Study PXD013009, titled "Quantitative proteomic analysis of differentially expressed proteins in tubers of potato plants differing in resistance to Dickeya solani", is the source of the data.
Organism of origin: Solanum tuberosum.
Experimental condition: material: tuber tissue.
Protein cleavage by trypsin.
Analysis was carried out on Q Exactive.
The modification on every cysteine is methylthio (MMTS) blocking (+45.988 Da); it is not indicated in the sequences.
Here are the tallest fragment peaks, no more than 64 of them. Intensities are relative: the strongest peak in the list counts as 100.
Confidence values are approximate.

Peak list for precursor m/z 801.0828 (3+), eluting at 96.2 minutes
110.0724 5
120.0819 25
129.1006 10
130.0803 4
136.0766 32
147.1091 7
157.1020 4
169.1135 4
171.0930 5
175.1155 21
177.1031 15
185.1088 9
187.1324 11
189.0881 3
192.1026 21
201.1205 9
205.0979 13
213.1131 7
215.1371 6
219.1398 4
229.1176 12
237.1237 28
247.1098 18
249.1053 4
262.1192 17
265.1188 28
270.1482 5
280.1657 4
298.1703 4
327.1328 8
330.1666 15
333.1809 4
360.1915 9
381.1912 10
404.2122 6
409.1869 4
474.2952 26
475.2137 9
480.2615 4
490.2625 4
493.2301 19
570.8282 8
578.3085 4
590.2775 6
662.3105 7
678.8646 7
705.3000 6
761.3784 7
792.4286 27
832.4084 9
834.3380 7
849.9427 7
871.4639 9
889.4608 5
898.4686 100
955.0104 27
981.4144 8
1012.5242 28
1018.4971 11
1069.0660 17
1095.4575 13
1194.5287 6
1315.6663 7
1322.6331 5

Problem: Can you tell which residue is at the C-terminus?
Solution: Residue: arginine (R).

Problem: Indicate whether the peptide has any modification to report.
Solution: No modifications to list.

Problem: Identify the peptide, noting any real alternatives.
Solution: YTIDLPDNISEIRPGQDVTVR
Reliability: 99%
Competing matches: -

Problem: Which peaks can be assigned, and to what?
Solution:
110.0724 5 n/a
120.0819 25 n/a
129.1006 10 n/a
130.0803 4 n/a
136.0766 32 Imm-Y
147.1091 7 n/a
157.1020 4 n/a
169.1135 4 n/a
171.0930 5 n/a
175.1155 21 n/a
177.1031 15 n/a
185.1088 9 n/a
187.1324 11 n/a
189.0881 3 n/a
192.1026 21 n/a
201.1205 9 n/a
205.0979 13 n/a
213.1131 7 n/a
215.1371 6 int TI
219.1398 4 n/a
229.1176 12 int ID
237.1237 28 a(2)
247.1098 18 b(2)-H2O
249.1053 4 n/a
262.1192 17 n/a
265.1188 28 b(2)
270.1482 5 n/a
280.1657 4 n/a
298.1703 4 n/a
327.1328 8 int PDN
330.1666 15 int TID
333.1809 4 n/a
360.1915 9 b(3)-H2O
381.1912 10 n/a
404.2122 6 n/a
409.1869 4 n/a
474.2952 26 n/a
475.2137 9 b(4)-H2O
480.2615 4 n/a
490.2625 4 n/a
493.2301 19 b(4)
570.8282 8 y(10)^2
578.3085 4 n/a
590.2775 6 n/a
662.3105 7 n/a
678.8646 7 y(12)^2
705.3000 6 n/a
761.3784 7 n/a
792.4286 27 y(14)^2
832.4084 9 n/a
834.3380 7 n/a
849.9427 7 y(15)^2
871.4639 9 y(8)
889.4608 5 y(16)-H2O^2
898.4686 100 y(16)^2
955.0104 27 y(17)^2
981.4144 8 n/a
1012.5242 28 y(18)^2
1018.4971 11 n/a
1069.0660 17 y(19)^2
1095.4575 13 n/a
1194.5287 6 n/a
1315.6663 7 n/a
1322.6331 5 n/a
Probably co-isolated: GFGFVNFEDADDAAK (2+), giving 205.0979 -> b(2) | 262.1192 -> b(3) | 404.2122 -> y(4) | 409.1869 -> b(4) | 590.2775 -> y(6) | 705.3000 -> y(7) | 981.4144 -> y(9) | 1095.4575 -> y(10) | 1194.5287 -> y(11)